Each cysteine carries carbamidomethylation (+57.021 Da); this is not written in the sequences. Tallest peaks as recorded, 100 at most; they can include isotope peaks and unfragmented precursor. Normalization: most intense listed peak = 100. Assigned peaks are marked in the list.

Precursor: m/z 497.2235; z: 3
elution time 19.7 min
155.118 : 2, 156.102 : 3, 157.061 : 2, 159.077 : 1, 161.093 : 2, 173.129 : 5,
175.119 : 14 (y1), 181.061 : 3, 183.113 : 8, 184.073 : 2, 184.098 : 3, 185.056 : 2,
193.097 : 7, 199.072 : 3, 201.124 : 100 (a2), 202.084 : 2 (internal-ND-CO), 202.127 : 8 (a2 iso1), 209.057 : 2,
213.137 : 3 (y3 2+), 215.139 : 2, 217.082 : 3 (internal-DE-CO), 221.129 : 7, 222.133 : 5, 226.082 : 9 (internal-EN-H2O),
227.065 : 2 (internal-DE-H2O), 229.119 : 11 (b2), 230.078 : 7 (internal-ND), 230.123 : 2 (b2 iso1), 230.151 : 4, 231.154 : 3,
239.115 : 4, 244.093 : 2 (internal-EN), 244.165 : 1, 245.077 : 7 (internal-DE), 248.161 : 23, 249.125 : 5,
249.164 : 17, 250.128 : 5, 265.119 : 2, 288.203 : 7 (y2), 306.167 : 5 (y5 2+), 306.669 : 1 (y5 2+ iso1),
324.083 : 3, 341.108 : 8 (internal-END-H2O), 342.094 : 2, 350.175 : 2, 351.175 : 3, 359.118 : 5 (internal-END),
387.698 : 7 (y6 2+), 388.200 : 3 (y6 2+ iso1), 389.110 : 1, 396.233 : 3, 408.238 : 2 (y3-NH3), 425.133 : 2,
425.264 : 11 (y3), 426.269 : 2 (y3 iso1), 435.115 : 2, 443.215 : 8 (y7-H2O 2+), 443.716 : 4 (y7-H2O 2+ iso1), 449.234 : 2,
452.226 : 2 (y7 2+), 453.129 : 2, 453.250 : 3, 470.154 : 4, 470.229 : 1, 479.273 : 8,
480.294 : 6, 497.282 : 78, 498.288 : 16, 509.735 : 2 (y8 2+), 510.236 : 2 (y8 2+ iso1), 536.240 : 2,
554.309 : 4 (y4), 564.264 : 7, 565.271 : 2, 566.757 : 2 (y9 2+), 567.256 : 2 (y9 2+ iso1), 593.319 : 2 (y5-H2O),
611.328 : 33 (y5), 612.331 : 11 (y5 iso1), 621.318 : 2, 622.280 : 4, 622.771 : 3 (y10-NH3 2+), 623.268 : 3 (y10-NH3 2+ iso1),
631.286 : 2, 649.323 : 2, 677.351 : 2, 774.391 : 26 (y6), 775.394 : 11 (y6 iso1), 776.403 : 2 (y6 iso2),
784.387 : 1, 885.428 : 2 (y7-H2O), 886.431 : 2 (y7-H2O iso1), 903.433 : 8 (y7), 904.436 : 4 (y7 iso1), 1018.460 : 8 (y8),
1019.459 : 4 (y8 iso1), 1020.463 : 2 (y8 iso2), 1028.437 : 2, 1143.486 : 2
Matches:
#1 DLENDEYGEHIR [confident]
Formula: C62H92N18O25 | Calculated mass: 1488.6481 Da | Share of listed intensity explained: 56% | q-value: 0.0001 | Observed mass: 1488.649 Da | Order taken from the database: D1-L2

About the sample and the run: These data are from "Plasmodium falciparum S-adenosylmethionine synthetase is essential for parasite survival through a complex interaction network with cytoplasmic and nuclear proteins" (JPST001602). Conditions of this sample: organism: Plasmodium falciparum; strain: NF54; extract: streptavidin pull-down of biotinylated proteins; method: nanoLC-MS/MS Orbitrap Exploris 480 DDA positive mode. The proteins had been digested by trypsin. Frag. method: HCD.